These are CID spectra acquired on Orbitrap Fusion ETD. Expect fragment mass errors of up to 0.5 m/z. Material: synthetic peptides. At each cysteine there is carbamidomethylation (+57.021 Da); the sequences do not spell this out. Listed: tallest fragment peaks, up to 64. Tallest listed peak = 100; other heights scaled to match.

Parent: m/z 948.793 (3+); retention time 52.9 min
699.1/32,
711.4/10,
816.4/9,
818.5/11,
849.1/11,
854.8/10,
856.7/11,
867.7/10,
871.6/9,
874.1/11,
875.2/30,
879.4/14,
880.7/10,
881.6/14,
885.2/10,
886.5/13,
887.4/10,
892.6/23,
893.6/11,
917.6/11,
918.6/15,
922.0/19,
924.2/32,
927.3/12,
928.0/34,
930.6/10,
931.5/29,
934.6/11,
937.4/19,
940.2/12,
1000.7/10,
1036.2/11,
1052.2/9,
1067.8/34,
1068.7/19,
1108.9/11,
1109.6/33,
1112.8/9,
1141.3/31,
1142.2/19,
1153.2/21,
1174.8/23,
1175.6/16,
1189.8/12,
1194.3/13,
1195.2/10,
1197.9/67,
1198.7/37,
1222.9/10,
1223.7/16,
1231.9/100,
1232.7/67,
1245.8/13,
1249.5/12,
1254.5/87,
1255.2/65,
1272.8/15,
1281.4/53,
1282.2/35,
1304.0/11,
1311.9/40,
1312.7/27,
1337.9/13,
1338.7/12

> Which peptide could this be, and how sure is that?
GILVNMDNNIIQHYSNHVAFLLDM[+15.9949]G [90%]

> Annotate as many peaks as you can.
y6 711.4; b23+++ 875.2; y8 881.6; b19++ 1067.8; b20++ 1141.3; y20++ 1174.8; b21++ 1197.9; y21++ 1231.9; b22++ 1254.5; y22++ 1281.4; b23++ 1311.9; y23++ 1337.9

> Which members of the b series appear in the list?
b19, b20, b21, b22 and b23.

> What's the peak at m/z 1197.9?
m/z: 1197.9 | Ion: b21++ | Description: the first 21 residues (GILVNMDNNIIQHYSNHVAFL), charge 2+

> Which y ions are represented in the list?
y6, y8, y20, y21, y22 and y23.

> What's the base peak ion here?
The signal at m/z 1231.9 corresponds to y21++, namely the last 21 residues (NMDNNIIQHYSNHVAFLLDMG), charge 2+.